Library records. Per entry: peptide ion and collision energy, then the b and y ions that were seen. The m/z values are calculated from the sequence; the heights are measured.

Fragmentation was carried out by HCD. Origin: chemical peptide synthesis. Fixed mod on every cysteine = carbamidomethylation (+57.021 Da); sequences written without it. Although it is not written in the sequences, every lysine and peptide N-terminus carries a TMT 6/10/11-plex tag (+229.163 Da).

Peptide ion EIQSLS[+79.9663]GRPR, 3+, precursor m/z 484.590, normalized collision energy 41
175.12 (42) = y(1)
214.64 (1) = y(3)(2+)
243.15 (10) = y(4)(2+)
272.17 (39) = y(2)
359.21 (100) = b(1)
428.27 (2) = y(3)
472.30 (65) = b(2)
600.36 (32) = b(3)
687.39 (11) = b(4)

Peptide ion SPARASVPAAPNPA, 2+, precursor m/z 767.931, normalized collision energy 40
187.11 (100) = y(2)
301.15 (5) = y(3)
317.20 (12) = b(1)
398.20 (6) = y(4)
449.77 (4) = b(7)(2+)
485.29 (2) = b(3)
498.30 (12) = b(8)(2+)
533.81 (31) = b(9)(2+)
569.33 (25) = b(10)(2+)
617.86 (8) = b(11)(2+)
637.33 (5) = y(7)
641.39 (4) = b(4)
674.88 (15) = b(12)(2+)
736.40 (4) = y(8)
799.46 (5) = b(6)
898.53 (9) = b(7)
1066.62 (15) = b(9)
1137.66 (18) = b(10)
1218.66 (4) = y(13)
1348.75 (10) = b(12)

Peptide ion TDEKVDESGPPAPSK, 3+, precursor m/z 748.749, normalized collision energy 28
280.68 (2) = y(3)(2+)
331.22 (3) = b(1)
364.73 (2) = y(5)(2+)
376.28 (5) = y(1)
413.26 (52) = y(6)(2+)
441.77 (3) = y(7)(2+)
446.24 (14) = b(2)
463.31 (2) = y(2)
466.78 (3) = b(4)(2+)
516.31 (7) = b(5)(2+)
560.36 (40) = y(3)
573.82 (100) = b(6)(2+)
575.29 (3) = b(3)
631.40 (5) = y(4)
638.35 (20) = b(7)(2+)
681.86 (19) = b(8)(2+)
710.37 (38) = b(9)(2+)
728.45 (15) = y(5)
758.90 (22) = b(10)(2+)
807.42 (3) = b(11)(2+)
825.50 (9) = y(6)
835.48 (2) = y(12)(2+)
842.94 (20) = b(12)(2+)
882.52 (5) = y(7)
900.00 (7) = y(13)(2+)
934.99 (1) = b(14)(2+)
957.51 (1) = y(14)(2+)
969.56 (3) = y(8)
1098.60 (9) = y(9)
1419.74 (1) = b(9)

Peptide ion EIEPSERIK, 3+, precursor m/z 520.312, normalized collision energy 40
323.23 (24) = y(3)(2+)
359.21 (55) = b(1)
376.28 (60) = y(1)
387.76 (4) = y(4)(2+)
431.27 (2) = y(5)(2+)
472.30 (45) = b(2)
479.80 (84) = y(6)(2+)
489.36 (37) = y(2)
535.79 (14) = b(7)(2+)
544.32 (5) = y(7)(2+)
592.33 (2) = b(8)(2+)
600.86 (17) = y(8)(2+)
601.34 (100) = b(3)
645.46 (2) = y(3)
698.39 (2) = b(4)
785.42 (9) = b(5)
861.54 (1) = y(5)
914.47 (6) = b(6)
958.59 (12) = y(6)
1087.63 (3) = y(7)
1200.71 (2) = y(8)

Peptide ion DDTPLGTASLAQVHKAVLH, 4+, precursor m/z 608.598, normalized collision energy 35
156.08 (100) = y(1)
269.16 (11) = y(2)
345.20 (6) = b(1)
368.23 (4) = y(3)
411.25 (1) = y(9)(3+)
439.27 (3) = y(4)
460.22 (19) = b(2)
467.30 (5) = y(6)(2+)
516.83 (3) = y(7)(2+)
561.27 (61) = b(3)
580.86 (3) = y(8)(2+)
616.38 (8) = y(9)(2+)
672.92 (3) = y(10)(2+)
716.44 (6) = y(11)(2+)
751.95 (3) = y(12)(2+)
771.41 (7) = b(5)
796.52 (3) = y(5)
802.48 (1) = y(13)(2+)
828.43 (6) = b(6)
830.99 (3) = y(14)(2+)
933.58 (3) = y(6)
1032.65 (1) = y(7)

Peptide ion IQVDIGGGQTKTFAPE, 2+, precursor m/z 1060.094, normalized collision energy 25
245.11 (8) = y(2)
316.15 (2) = y(3)
343.25 (17) = b(1)
471.31 (10) = b(2)
570.38 (10) = b(3)
685.41 (29) = b(4)
778.46 (11) = b(11)(2+)
798.49 (10) = b(5)
828.99 (11) = b(12)(2+)
855.51 (3) = b(6)
902.52 (28) = b(13)(2+)
912.54 (2) = b(7)
921.52 (2) = y(6)
938.04 (100) = b(14)(2+)
986.57 (2) = b(15)(2+)
1022.57 (2) = y(7)
1097.62 (1) = b(9)
1321.69 (3) = y(11)
1434.78 (3) = y(12)

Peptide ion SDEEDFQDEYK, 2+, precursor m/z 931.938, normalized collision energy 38
317.20 (19) = b(1)
376.28 (56) = y(1)
432.23 (73) = b(2)
539.34 (47) = y(2)
561.27 (30) = b(3)
668.38 (53) = y(3)
690.31 (24) = b(4)
783.41 (19) = y(4)
805.34 (100) = b(5)
911.47 (11) = y(5)
952.41 (17) = b(6)
1058.54 (26) = y(6)
1080.47 (13) = b(7)
1173.56 (9) = y(7)
1195.50 (44) = b(8)
1302.61 (3) = y(8)
1324.54 (17) = b(9)
1431.65 (5) = y(9)
1487.60 (5) = b(10)

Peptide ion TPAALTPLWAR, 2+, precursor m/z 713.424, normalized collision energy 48
175.12 (100) = y(1)
246.16 (19) = y(2)
331.22 (79) = b(1)
432.24 (10) = y(3)
499.31 (21) = b(3)
545.32 (2) = y(4)
570.34 (45) = b(4)
642.37 (16) = y(5)
683.43 (17) = b(5)
743.42 (3) = y(6)
784.48 (10) = b(6)
856.50 (2) = y(7)
927.54 (3) = y(8)
998.58 (3) = y(9)
1095.63 (8) = y(10)

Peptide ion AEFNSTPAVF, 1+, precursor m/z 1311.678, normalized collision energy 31
265.15 (3) = y(2)
301.21 (13) = b(1)
430.25 (37) = b(2)
433.24 (8) = y(4)
534.29 (2) = y(5)
577.32 (26) = b(3)
691.36 (57) = b(4)
778.39 (80) = b(5)
879.44 (100) = b(6)
976.49 (3) = b(7)
1047.53 (48) = b(8)
1146.60 (31) = b(9)

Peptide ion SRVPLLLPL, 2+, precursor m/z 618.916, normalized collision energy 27
229.15 (100) = y(2)
342.24 (8) = y(3)
391.76 (2) = b(5)(2+)
448.30 (12) = b(6)(2+)
504.84 (84) = b(7)(2+)
553.37 (12) = b(8)(2+)
572.37 (2) = b(3)
782.51 (1) = b(5)
895.59 (8) = b(6)
1008.68 (47) = b(7)

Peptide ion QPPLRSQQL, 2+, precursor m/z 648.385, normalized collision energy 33
260.16 (3) = y(2)
358.23 (100) = b(1)
411.26 (6) = b(5)(2+)
454.78 (2) = b(6)(2+)
455.28 (4) = b(2)
469.77 (7) = y(8)(2+)
518.81 (4) = b(7)(2+)
582.84 (11) = b(8)(2+)
631.35 (1) = y(5)
665.42 (4) = b(4)
841.49 (5) = y(7)
938.54 (75) = y(8)

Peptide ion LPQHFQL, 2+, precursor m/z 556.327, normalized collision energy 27
260.16 (13) = y(2)
343.25 (10) = b(1)
353.22 (56) = b(4)(2+)
407.23 (9) = y(3)
426.75 (52) = b(5)(2+)
490.78 (100) = b(6)(2+)
544.29 (7) = y(4)
568.37 (25) = b(3)
705.42 (33) = b(4)
769.40 (5) = y(6)
852.49 (22) = b(5)

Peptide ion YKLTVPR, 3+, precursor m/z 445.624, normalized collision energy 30
175.12 (28) = y(1)
272.17 (11) = y(2)
371.24 (4) = y(3)
375.75 (18) = b(2)(2+)
393.23 (6) = b(1)
432.29 (17) = b(3)(2+)
471.82 (24) = y(6)(2+)
472.29 (8) = y(4)
482.82 (89) = b(4)(2+)
532.35 (100) = b(5)(2+)
585.37 (11) = y(5)
964.62 (1) = b(4)